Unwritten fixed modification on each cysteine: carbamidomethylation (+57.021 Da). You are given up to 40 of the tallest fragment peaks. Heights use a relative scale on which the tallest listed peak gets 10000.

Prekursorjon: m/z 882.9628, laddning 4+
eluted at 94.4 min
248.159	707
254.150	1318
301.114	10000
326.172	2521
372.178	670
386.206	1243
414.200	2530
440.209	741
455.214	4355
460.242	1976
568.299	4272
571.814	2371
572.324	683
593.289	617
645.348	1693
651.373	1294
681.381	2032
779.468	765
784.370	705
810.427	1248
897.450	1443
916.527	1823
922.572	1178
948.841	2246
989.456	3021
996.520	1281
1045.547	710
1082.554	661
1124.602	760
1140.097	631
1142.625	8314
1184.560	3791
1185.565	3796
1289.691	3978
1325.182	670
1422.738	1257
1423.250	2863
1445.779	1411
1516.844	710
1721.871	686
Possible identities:
1) DANLASIPVEELIEKADGFAGVFPEHKYEIVK, 90%
Error: +0.9 ppm
Explained intensity: 69%
Bonds covered: 10 of 31
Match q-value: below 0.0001
Observed mass: 3527.822 Da
Matched peaks:
y5 651.37
y6 +K 779.47
y7 +H 916.53
y9 +PE 1142.63
y9 2+ 571.81
y10 +F 1289.69
y10 2+ 645.35
y12 +GV 1445.78
y19 2+ 1082.55
y25 2+ 1422.74
y25 3+ 948.84
b3 +DAN 301.11
b4 +L 414.20
y9-H2O 1124.60
a4 386.21
internal PVE 326.17
internal EEL 372.18
internal PVEE 455.21
internal PVEEL 568.30
internal PVEELI 681.38
y25 2+ 13C 1423.25

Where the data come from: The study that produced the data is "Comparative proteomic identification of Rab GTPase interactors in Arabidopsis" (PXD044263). Sample species: Arabidopsis thaliana. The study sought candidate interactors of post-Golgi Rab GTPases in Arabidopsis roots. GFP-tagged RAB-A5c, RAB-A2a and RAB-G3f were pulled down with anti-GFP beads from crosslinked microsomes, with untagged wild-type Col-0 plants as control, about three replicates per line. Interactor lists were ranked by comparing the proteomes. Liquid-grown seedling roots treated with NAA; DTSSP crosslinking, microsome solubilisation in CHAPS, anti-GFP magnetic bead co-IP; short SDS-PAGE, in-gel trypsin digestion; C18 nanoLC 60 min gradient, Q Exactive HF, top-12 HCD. Conditions of this sample: strain: Col-0; material: roots; treatment: naphthyl acetic acid; dose: 5 µM; time: 3 days after treatment (17 days growth); medium: 0.3x Murashige and Skoog, 1% sucrose, liquid; extract: anti-GFP co-immunoprecipitation of crosslinked microsomes. Digestion of the proteins employed trypsin.